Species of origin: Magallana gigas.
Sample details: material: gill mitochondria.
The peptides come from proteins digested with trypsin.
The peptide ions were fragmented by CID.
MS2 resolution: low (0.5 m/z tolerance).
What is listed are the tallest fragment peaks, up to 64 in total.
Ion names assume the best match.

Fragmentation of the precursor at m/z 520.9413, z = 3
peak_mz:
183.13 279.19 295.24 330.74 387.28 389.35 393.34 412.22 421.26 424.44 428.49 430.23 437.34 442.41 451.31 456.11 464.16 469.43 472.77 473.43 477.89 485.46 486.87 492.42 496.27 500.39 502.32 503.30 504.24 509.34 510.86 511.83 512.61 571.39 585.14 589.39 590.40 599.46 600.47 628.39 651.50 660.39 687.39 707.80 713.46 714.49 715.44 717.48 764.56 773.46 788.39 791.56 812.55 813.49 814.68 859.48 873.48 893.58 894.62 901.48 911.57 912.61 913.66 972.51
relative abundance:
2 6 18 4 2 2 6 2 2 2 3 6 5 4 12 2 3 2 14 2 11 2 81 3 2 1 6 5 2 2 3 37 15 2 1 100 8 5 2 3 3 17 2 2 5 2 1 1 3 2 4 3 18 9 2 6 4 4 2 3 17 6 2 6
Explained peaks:
* 295.24 = y5^2
* 451.31 = b8^2
* 473.43 = y9^2
* 477.89 = b9-H2O^2
* 486.87 = b9^2
* 492.42 = y4
* 571.39 = y5-H2O
* 589.39 = y5
* 590.40 = y5 M+1
* 651.50 = y12^2
* 660.39 = y6
* 773.46 = y7
* 788.39 = b7
* 901.48 = b8
* 972.51 = b9
Interpretation: MQKEVTALAPPTM(+15.99)K (prob. 0.99)
Calculated monoisotopic mass: 1559.8051 Da
Backbone bonds with an ion: 6 of 13
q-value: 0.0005
Observed mass: 1559.802 Da